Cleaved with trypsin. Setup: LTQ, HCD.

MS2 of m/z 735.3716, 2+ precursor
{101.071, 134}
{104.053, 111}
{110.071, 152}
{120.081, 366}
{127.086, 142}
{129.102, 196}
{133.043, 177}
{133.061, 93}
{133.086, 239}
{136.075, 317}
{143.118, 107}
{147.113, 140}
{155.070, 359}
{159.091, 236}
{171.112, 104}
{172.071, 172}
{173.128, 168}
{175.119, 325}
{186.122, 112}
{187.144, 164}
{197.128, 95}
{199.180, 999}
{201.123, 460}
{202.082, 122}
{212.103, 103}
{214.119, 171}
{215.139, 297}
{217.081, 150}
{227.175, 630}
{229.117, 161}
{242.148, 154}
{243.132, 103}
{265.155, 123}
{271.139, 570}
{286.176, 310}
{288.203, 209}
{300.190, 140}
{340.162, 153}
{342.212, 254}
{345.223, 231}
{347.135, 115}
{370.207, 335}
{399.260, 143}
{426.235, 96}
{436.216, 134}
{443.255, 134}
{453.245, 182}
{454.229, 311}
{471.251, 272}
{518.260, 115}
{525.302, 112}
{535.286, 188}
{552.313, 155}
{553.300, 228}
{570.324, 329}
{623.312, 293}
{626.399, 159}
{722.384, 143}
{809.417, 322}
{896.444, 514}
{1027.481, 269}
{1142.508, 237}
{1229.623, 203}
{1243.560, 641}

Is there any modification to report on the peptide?
No, nothing to report.

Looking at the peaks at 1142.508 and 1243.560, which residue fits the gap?
The separation is 101.052, consistent with threonine (T) at residue mass 101.048.

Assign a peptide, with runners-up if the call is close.
ILTDMSSVYDVAR (near certain)

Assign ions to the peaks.
imm(M)	104.05
imm(Y)	136.08
y1	175.12
a2	199.18
b2	227.18
y3	345.22
b4	443.26
y5	623.31
y6	722.38
y7	809.42
y8	896.44
y9	1027.48
y10	1142.51
y11	1243.56

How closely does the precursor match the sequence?
Taking 735.3689 as the calculated m/z, the error equals +3.7 ppm.